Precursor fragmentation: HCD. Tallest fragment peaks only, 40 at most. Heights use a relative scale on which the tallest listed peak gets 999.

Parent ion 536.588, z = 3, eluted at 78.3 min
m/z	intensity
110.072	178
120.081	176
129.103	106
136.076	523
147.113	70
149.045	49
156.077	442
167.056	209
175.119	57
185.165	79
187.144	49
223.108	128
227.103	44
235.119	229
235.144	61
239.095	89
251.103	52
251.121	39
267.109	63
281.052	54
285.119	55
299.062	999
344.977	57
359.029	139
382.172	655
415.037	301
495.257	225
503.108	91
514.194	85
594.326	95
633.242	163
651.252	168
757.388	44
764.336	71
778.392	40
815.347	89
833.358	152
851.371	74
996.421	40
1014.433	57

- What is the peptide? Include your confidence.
  HPWDDISYVLPEH
Chance of being right: 0.99

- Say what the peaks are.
  110.072 (immonium H), 136.076 (immonium Y), 156.077 (y1), 223.108 (SY-28 internal), 227.103 (PE internal), 235.119 (b2), 251.103 (SY internal), 267.109 (y2-18), 285.119 (y2), 382.172 (y3), 495.257 (y4), 514.194 (PWDD internal), 594.326 (y5), 633.242 (b5-18), 651.252 (b5), 757.388 (y6), 764.336 (b6), 833.358 (b7-18), 851.371 (b7), 996.421 (b8-18), 1014.433 (b8)

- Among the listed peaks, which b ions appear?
  b2, b5, b6, b7 and b8.